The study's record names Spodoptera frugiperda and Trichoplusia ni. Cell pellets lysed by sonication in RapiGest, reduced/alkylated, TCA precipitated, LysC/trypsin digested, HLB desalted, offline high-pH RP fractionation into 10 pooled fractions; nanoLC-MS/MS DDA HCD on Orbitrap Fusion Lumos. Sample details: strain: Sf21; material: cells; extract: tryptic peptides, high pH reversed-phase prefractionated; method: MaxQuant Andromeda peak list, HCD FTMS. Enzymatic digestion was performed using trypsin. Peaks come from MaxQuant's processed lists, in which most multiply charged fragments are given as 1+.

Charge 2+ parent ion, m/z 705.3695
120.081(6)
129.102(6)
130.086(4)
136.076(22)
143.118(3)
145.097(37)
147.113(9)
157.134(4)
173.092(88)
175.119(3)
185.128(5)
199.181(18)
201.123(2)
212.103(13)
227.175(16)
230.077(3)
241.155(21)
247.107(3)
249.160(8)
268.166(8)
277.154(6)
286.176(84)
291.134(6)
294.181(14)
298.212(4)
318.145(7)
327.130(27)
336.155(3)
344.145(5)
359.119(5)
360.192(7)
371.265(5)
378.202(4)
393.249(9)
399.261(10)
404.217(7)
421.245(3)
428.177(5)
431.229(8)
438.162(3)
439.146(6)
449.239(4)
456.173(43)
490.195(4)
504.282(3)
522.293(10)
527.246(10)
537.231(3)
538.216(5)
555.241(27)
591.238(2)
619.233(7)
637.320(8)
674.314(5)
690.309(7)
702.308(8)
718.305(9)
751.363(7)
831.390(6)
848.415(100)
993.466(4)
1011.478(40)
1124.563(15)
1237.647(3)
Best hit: TAILYPNDEVFK (confident, 99%)
Calculated monoisotopic mass: 1408.7238 Da
Mass error: +0.4 ppm
Intensity explained: 82%
Cleavages seen: 10 of 11
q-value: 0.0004
Peptide ends: one end was not made by the enzyme
Residues the ladder does not order: T1-A2
Peak labels: 120.081 imm F, 129.102 y1-H2O, 130.086 y1-NH3, 136.076 imm Y, 145.097 a2, 147.113 y1, 157.134 AI-CO internal, 173.092 b2, 185.128 AI internal, 199.181 IL-CO internal, 212.103 PN internal, 227.175 IL internal, 230.077 ND internal, 268.166 b3-H2O, 277.154 y2-NH3, 286.176 b3, 294.181 y2, 298.212 AIL internal, 327.130 PND internal, 344.145 DEV internal, 359.119 NDE internal, 371.265 a4, 393.249 y3, 399.261 b4, 456.173 PNDE internal, 490.195 YPND internal, 504.282 y4-H2O, 522.293 y4, 555.241 PNDEV internal, 637.320 y5, 702.308 PNDEVF internal, 751.363 y6, 831.390 y7-NH3, 848.415 y7, 993.466 y8-H2O, 1011.478 y8, 1124.563 y9, 1237.647 y10